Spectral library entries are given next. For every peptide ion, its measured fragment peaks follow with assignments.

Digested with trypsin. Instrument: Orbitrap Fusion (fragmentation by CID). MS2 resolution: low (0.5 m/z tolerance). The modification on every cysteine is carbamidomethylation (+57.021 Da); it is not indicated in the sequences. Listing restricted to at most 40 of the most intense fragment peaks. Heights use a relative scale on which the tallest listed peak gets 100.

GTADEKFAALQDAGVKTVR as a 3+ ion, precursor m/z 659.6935
365.8 69 y7++
375.2 33 y3+
487.3 19 y9++
503.4 55 y4+
539.2 20
544.1 33 y10++
579.5 24 y11++
583.4 24 y16+++
584.2 23
596.8 32
602.3 28 y5+ or b6+
607.2 60 y17+++
615.1 64 y12++
624.4 36 b12++
625.4 19
628.4 27
633.2 26
634.0 23
641.2 22
642.4 55
647.7 56
648.6 27
650.0 31
650.7 22
688.6 100 y13++ or b14++
718.4 25
719.4 21
730.5 31 y7+
731.5 22
752.6 46 y14++
816.9 21 y15++
817.5 40
833.1 20
845.5 76 y8+
846.5 24 y8+ M+1
875.1 26
891.5 35 b9+
910.2 42 y17++
973.5 26 y9+
1004.5 33 b10+
Conf.: almost certain

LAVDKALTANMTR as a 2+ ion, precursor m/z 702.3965
399.3 17 b4+
424.8 8
503.5 22 y9++
509.2 7 b5-H2O+
521.3 17 y4+
527.4 22 b5+
528.2 9 b5+ M+1
561.0 25 y10++
570.3 7
580.4 15 b6-H2O+
592.3 31 y5+
598.4 33 b6+
599.4 9 b6+ M+1
610.4 37 y11++
637.5 7
646.0 17 y12++
647.4 18
684.9 15
688.4 8
693.5 100
694.4 25
711.5 7 b7+
746.4 7
765.9 7
806.5 73 y7+
807.4 24 y7+ M+1
812.6 8 b8+
821.8 14
859.5 14 y8-H2O+
876.6 10
877.5 88 y8+
878.5 33 y8+ M+1
883.6 7 b9+
910.2 32
911.0 18
932.5 10
1005.6 15 y9+
1006.6 9 y9+ M+1
1120.6 16 y10+
1121.5 9 y10+ M+1
Conf.: almost certain

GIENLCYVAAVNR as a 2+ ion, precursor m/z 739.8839
289.1 25 y2+
388.3 48 y3+
459.3 48 y4+
527.3 28 b5+
530.4 81 y5+
629.5 27 y6+
661.6 23
670.1 22
682.5 27
693.9 24
694.8 24
703.7 23
708.6 35
713.0 19
717.1 24
718.0 20
720.0 21
722.1 46
724.2 23
725.2 25
726.6 21
727.9 23
730.7 54 prec-H2O++
731.7 21
792.4 44 y7+
793.4 26 y7+ M+1
824.3 23
828.4 24
829.1 25
855.7 100
863.8 34
864.6 21
929.3 20
932.5 24
952.5 77 y8+
953.5 41 y8+ M+1
957.4 21
978.1 24
1003.5 20 b9-NH3+
1020.5 21 b9+
Conf.: almost certain

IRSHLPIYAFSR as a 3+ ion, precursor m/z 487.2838
183.2 5
304.3 10 b5++
352.7 8 b6++
395.2 9
395.9 5
409.4 26 b7++
427.4 100 y7++
428.3 7
430.3 5
435.3 6
450.2 5
451.4 7
459.4 5
461.2 6
464.6 5
465.5 13
466.2 5
467.0 7
472.1 15
472.9 8
475.1 8
476.3 7
478.2 21
479.2 15
480.3 12 y4+
481.2 5 y4+ M+1
494.3 15 b4+
526.3 10 b9++
583.5 5
593.2 5
603.0 5
607.4 55 b5+
608.4 26 b5+ M+1
617.2 7
643.3 29 y5+
644.3 9 y5+ M+1
756.5 5 y6+
791.3 7
853.5 13 y7+
854.5 6 y7+ M+1
Conf.: almost certain